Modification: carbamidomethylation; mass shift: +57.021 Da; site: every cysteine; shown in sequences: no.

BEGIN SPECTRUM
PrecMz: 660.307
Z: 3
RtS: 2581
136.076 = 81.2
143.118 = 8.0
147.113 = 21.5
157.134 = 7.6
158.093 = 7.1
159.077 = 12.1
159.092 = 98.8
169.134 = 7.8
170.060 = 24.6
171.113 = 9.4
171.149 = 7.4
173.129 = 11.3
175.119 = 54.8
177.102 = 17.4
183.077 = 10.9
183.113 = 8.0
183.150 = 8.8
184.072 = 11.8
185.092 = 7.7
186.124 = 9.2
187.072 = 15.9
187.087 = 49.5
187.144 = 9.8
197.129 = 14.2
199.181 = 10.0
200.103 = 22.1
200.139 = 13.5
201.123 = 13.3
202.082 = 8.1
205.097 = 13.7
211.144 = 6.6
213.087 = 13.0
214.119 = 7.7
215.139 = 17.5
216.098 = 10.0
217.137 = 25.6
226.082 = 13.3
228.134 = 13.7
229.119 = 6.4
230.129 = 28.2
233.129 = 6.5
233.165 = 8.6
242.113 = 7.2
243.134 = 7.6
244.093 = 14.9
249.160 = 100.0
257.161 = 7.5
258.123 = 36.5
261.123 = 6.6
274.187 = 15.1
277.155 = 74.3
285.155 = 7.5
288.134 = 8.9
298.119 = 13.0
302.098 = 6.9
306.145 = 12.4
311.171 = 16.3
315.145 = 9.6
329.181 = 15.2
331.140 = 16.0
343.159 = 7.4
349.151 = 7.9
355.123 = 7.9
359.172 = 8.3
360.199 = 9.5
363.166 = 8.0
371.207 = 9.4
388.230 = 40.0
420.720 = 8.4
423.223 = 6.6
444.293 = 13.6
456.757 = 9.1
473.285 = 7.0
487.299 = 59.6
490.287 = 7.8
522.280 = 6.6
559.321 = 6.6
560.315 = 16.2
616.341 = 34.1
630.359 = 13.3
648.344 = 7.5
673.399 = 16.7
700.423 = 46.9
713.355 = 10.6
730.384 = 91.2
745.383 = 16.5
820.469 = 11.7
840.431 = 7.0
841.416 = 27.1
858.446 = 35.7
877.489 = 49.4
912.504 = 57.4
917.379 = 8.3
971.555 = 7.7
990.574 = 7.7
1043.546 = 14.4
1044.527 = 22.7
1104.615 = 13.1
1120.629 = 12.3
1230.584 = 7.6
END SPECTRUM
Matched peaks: y1-NH3 = 158.09, W immonium = 159.09, y1 = 175.12, a2 = 230.13, int(ADG) = 244.09, y2-NH3 = 257.16, b2 = 258.12, y2 = 274.19, int(TGF-H2O) = 288.13, int(DGE) = 302.10, int(TGF) = 306.15, int(NEV) = 343.16, b3 = 359.17, y3-NH3 = 371.21, y3 = 388.23, y7-H2O++ = 420.72, y4 = 487.30, y5 = 616.34, y6-NH3 = 713.36, y6 = 730.38, y7-H2O = 840.43, y7-NH3 = 841.42, y7 = 858.45, b9-H2O = 917.38, y8 = 1044.53, y10 = 1230.58
ID: AWTGFADGEWQNEVNVR [0.99]
Modified residues: none
Elemental formula: C88H123N25O28
Calculated monoisotopic mass: 1977.8969 Da
Share of listed intensity explained: 35%
Backbone bonds with an ion: 11 of 16
Protein: Formate acetyltransferase (pflB, B6EH58)
Residues: 8-24
Residues whose order the peaks leave open: A1-W2, G4-D7, G8-E9

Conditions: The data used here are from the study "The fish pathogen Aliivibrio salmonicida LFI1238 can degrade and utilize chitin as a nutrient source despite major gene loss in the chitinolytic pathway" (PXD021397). The sample comes from Aliivibrio salmonicida LFI1238. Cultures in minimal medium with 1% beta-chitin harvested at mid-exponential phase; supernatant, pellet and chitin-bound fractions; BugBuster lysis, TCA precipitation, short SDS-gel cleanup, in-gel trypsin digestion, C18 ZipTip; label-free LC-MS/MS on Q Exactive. Sample details: strain: LFI1238; medium: minimal medium with 1% beta-chitin as sole carbon source; time: mid-exponential phase. Proteins were cut into peptides with trypsin. Instrument used: Q Exactive. Fragmentation used: HCD.